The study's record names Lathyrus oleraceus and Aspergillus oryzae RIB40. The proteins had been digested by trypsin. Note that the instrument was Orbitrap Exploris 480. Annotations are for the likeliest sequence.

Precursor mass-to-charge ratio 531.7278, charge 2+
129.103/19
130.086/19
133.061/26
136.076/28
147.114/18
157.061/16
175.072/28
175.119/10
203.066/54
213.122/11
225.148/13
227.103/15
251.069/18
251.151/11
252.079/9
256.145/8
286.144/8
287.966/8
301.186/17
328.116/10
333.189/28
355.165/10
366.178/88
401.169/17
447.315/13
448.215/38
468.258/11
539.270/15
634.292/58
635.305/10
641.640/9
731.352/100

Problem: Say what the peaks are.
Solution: 175.072 is a2 | 175.119 is y1 | 203.066 is b2 | 227.103 is internal EP | 333.189 is y3 | 366.178 is y6²⁺ | 448.215 is y4 | 634.292 is y5 | 731.352 is y6

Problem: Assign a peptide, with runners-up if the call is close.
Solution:
1. SDEPWDTGR, 0.99

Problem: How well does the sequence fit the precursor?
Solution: Theoretical m/z 531.7280; mass error -0.3 ppm.

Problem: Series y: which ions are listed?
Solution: y1, y3, y4, y5 and y6.

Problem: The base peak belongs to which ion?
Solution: The ion at m/z 731.352 is y6, corresponding to the last 6 residues (PWDTGR), charge 1+.